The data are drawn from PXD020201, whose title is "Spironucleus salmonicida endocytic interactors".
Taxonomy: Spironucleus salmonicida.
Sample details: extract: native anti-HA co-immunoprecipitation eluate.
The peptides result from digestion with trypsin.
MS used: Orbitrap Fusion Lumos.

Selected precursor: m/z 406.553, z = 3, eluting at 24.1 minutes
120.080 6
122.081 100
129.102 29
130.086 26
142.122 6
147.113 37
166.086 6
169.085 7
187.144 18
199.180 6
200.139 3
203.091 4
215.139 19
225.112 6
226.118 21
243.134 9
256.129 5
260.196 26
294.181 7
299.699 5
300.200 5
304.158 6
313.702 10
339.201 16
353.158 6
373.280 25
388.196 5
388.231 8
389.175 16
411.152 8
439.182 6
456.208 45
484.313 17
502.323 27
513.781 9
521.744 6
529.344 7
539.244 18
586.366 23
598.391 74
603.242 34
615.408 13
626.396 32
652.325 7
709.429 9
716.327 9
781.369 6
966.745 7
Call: KPDDM(ox)LELIK
Probability correct: 0.99
Alternatives: nothing close
Modifications: oxidation on M5; Chemical formula: C53H92N12O18S; Intensity explained: 46%; Source protein: Axoneme central apparatus protein (SS50377_10027, V6M803); Protein positions: 493-502; Measured neutral mass: 1216.637 Da
Fragment annotation: b4 at 456.208, y1 at 147.113, b5 at 603.242, y1-H2O at 129.102, y4 at 502.323, y2 at 260.196, y1-NH3 at 130.086, y3 at 373.280, int(LE-CO) at 215.139, y3(2+) at 187.144, b5-CH4SO at 539.244, y4-H2O at 484.313, y5 at 615.408, int(LE) at 243.134, b6 at 716.327, b6-CH4SO at 652.325, b7-CH4SO at 781.369, b4-NH3 at 439.182